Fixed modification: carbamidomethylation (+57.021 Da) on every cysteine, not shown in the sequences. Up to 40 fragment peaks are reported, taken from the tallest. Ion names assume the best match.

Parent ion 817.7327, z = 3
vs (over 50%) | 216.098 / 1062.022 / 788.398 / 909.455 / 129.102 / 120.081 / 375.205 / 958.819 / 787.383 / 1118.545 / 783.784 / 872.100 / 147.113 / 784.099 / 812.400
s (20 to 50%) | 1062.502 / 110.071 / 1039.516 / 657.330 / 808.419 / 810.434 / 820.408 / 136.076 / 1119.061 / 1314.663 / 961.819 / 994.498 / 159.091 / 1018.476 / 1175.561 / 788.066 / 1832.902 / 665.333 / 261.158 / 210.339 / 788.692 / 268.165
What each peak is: [(120.081, "Imm-F"), (129.102, "y1-H2O"), (147.113, "y1"), (216.098, "b2"), (375.205, "y3"), (657.330, "y11-H2O 2+"), (788.398, "y13 2+"), (909.455, "y15 2+"), (1018.476, "y17 2+"), (1062.022, "y18 2+"), (1118.545, "y19 2+"), (1175.561, "y10")]
First choice: TNLSSMELPFRNDFAQPQPMK 0.90
Calculated mass: 2450.1723 Da; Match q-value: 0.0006; Precursor neutral mass: 2450.176 Da; Residues the ladder does not order: T1-N2, S5-M6, E7-L8, P9-R11, N12-Q18, P19-M20

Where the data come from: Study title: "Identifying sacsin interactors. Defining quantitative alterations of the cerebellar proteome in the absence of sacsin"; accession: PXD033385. The study's record names Homo sapiens and Mus musculus. Experimental condition: strain: C57BL/6; material: cerebellum; genotype: wild type; extract: whole tissue lysate (8 M urea); method: Orbitrap Exploris 480. Enzymatic digestion was performed using trypsin. Fragmentation = HCD.